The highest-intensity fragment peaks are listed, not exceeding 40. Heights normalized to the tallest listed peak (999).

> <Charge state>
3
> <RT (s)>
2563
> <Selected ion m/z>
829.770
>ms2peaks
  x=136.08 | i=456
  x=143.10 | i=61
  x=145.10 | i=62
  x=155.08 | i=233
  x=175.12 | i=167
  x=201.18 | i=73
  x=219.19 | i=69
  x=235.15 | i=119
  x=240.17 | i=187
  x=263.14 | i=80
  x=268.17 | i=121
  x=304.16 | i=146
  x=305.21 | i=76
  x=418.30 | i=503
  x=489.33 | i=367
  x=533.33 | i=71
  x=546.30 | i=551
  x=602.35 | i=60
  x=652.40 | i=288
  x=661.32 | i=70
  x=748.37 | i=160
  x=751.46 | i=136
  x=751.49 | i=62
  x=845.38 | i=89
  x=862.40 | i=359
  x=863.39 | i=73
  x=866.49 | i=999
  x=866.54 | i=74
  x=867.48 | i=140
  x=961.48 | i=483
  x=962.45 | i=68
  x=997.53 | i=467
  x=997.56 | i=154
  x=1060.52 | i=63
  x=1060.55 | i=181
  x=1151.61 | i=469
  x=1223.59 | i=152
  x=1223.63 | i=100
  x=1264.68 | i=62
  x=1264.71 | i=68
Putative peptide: [+304.2054]-IAYVDMPGIYVVNSDGSNLR
How sure: high
Other candidates: n/a
Modifications: an iTRAQ 8-plex tag on the N-terminus | Monoisotopic mass: 2486.2782 Da | Explained intensity: 80% | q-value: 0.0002
Marked peaks: {"175.12": "y(1)", "546.30": "y(5)", "661.32": "y(6)", "748.37": "y(7)", "862.40": "y(8)", "961.48": "y(9)", "1060.55": "y(10)", "1223.59": "y(11)", "418.30": "b(1)", "489.33": "b(2)", "652.40": "b(3)", "751.46": "b(4)", "866.49": "b(5)", "997.53": "b(6)", "1151.61": "b(8)", "1264.68": "b(9)", "845.38": "y(8)-NH3", "155.08": "int. PG", "235.15": "int. YV-CO", "263.14": "int. YV", "268.17": "int. PGI", "136.08": "imm Y"}

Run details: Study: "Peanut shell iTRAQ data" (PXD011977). Sample from Arachis hypogaea. Recorded for this sample: run type: fraction series; material: shell; extract: high-pH reversed-phase peptide fraction; itraq channels: mixed treatment conditions. Protein digestion was performed with trypsin. Instrument used: TripleTOF 5600.